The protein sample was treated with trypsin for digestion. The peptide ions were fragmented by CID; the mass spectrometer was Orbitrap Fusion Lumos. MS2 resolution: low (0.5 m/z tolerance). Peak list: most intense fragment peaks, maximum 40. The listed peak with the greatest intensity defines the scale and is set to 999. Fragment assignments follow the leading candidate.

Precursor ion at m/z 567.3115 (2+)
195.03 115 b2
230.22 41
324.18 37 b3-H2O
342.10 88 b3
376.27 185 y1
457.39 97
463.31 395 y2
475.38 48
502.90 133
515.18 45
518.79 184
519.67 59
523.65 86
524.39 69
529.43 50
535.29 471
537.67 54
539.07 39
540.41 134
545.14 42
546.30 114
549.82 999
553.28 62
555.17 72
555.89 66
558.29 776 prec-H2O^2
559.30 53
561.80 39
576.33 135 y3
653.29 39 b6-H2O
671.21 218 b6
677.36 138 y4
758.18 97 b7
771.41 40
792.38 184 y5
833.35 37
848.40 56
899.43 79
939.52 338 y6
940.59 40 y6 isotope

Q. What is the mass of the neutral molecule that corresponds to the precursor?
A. (m/z − 1.00728) × 2 = 1132.608 Da.

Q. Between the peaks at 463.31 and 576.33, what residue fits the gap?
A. The residue matching the gap of 113.02 is leucine or isoleucine (L/I), residue mass 113.08.

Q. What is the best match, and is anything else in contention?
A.
* GHFDTLSK[+229.1629] | secure